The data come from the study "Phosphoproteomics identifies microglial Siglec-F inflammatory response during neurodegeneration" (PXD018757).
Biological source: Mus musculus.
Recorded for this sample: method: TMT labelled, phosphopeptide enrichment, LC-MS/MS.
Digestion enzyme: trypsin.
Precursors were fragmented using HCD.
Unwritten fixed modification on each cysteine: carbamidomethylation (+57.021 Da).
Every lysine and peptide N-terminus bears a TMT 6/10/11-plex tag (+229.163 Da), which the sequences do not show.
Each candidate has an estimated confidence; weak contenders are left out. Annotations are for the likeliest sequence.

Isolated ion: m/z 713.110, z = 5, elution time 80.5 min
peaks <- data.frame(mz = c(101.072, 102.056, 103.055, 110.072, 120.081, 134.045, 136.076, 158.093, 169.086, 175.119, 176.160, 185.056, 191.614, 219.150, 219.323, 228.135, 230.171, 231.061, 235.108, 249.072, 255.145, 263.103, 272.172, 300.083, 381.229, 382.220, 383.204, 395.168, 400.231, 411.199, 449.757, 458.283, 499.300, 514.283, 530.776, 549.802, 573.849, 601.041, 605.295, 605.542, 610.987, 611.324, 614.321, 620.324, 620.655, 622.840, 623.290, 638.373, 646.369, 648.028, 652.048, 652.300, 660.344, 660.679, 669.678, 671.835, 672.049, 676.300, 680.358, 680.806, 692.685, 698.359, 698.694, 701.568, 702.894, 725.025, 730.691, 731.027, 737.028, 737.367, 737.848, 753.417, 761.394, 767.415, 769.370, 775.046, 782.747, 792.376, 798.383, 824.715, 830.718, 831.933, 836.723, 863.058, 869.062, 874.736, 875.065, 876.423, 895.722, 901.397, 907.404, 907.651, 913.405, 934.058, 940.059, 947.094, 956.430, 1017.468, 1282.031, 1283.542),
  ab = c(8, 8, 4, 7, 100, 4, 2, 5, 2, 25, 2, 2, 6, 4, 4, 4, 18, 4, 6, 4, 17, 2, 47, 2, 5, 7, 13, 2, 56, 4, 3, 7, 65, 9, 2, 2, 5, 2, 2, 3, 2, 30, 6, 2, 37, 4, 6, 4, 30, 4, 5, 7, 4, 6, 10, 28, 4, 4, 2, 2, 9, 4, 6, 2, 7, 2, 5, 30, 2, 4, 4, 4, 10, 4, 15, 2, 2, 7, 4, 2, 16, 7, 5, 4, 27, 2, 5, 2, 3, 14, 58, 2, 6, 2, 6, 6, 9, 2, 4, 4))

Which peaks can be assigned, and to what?
y1 175.12 | y2 272.17 | y3 400.23 | y4 499.30 | y5 646.37 | y6 761.39 | y7 876.42 | b2 458.28 | b4^2+ 381.23 | b5^2+ 449.76 | b6^2+ 514.28 | b7^2+ 549.80 | b8^2+ 614.32 | b9^2+ 671.84 | b11^3+ 620.66 | b12^3+ 669.68 | y1-NH3 158.09 | y2-NH3 255.15 | y3-H2O 382.22 | y3-NH3 383.20 | internal-VQ 228.14 | internal-DD 231.06 | internal-DF-CO 235.11 | internal-DF 263.10 | imm Q 101.07 | imm E 102.06 | imm H 110.07 | imm F 120.08 | cleaved tag 230.17

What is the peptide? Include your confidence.
VEFRHEAEDCKFS[Phospho]DDS[Phospho]DDDFVQPR
Estimated confidence: confident, 99%

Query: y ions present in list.
y1, y2, y3, y4, y5, y6 and y7.

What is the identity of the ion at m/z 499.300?
You are looking at y4 at m/z 499.300, which corresponds to the last 4 residues (VQPR), charge 1+.